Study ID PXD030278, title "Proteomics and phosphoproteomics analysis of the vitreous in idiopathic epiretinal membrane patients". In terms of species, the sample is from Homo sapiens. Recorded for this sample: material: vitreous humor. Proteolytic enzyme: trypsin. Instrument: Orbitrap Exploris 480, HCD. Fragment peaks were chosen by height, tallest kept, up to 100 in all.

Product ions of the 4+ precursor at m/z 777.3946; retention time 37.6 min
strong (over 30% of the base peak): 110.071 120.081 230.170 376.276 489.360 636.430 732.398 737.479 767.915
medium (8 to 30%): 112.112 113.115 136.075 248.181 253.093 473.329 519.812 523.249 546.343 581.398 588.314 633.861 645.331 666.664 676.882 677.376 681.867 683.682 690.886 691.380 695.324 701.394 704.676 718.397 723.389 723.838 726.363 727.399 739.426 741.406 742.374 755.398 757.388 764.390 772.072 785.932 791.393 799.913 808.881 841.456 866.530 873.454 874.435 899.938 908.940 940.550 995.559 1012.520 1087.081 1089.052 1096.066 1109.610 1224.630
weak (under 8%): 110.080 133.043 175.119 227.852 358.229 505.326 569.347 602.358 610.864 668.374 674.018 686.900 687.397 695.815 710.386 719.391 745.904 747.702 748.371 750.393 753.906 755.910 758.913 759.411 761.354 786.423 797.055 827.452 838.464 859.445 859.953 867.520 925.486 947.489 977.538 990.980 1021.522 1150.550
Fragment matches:
376.276 y_1 +K(tmt)
489.360 y_2 +L
636.430 y_3 +F
737.479 y_4 +T
866.530 y_5 +E
995.559 y_6 +E
1109.610 y_7 +N
1224.630 y_8 +D
519.812 b_7^2
569.347 b_8^2 +V
764.390 b_11^2 +M(ox)C(cam)T(-h2o)
799.913 b_12^2 +A
873.454 b_13^2 +F
666.664 b_15^3 +HD
704.676 b_16^3 +N
747.702 b_17^3 +E
977.538 y_6-18
581.398 b_3-17
633.861 b_9-18^2
755.398 b_11-18^2
791.393 b_12-17^2
990.980 b_15-17^2
110.071 imm. H
120.081 imm. F
133.043 imm. C(cam)
230.170 whole tag
Best candidate: (tmt)-LVRPEVDVM(ox)C(cam)T(-h2o)AFHDNEETFLK(tmt), 0.85
Mods: a TMT 6/10/11-plex tag on the N-terminus, oxidation on M9, carbamidomethylation on C10, dehydration on T11 and a TMT 6/10/11-plex tag on K22 | Formula: C132[13C]8H218N32[15N]2O41S2 | Monoisotopic mass: 3105.5669 Da | Mass error: -5.7 ppm | Matched intensity: 43% | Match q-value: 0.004 | From protein: Albumin (ALB, P02768) | Taxon: Homo sapiens